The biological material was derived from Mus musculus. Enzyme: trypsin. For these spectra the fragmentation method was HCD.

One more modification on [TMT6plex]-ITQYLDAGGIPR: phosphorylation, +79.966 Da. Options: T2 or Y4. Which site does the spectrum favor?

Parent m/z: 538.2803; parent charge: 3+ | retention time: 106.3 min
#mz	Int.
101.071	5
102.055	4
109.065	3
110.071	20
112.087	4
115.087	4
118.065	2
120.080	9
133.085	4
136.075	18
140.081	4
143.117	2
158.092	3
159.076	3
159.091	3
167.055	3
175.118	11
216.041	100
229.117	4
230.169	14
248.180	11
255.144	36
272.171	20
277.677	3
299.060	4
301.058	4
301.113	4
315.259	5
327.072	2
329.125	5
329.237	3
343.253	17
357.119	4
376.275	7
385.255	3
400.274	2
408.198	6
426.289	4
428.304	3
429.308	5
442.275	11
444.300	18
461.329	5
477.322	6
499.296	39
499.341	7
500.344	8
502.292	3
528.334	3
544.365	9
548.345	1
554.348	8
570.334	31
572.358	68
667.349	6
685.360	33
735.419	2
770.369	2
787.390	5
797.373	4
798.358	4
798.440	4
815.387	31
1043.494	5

Y4 is the modified position, so the peptide reads [TMT6plex]-ITQY[Phospho]LDAGGIPR. Checked against b(2) at 444.300 and b(3) at 572.358: Y4 fits, no fit for T2.

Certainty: confident
Ion assignments: {"175.12": "y(1)", "272.17": "y(2)", "385.26": "y(3)", "442.28": "y(4)", "499.30": "y(5)", "570.33": "y(6)", "685.36": "y(7)", "798.44": "y(8)", "343.25": "b(1)", "444.30": "b(2)", "572.36": "b(3)", "815.39": "b(4)", "1043.49": "b(6)", "158.09": "y(1)-NH3", "255.14": "y(2)-NH3", "667.35": "y(7)-H2O", "426.29": "b(2)-H2O", "554.35": "b(3)-H2O", "797.37": "b(4)-H2O", "798.36": "b(4)-NH3", "315.26": "a(1)", "544.37": "a(3)", "787.39": "a(4)", "229.12": "internal LD", "301.11": "internal DAGG", "329.13": "internal Y[Phospho]L-CO", "357.12": "internal Y[Phospho]L", "101.07": "Imm-Q", "112.09": "Imm-R-NH3", "136.08": "Imm-Y", "216.04": "Imm-Y(ph)", "230.17": "intact tag"}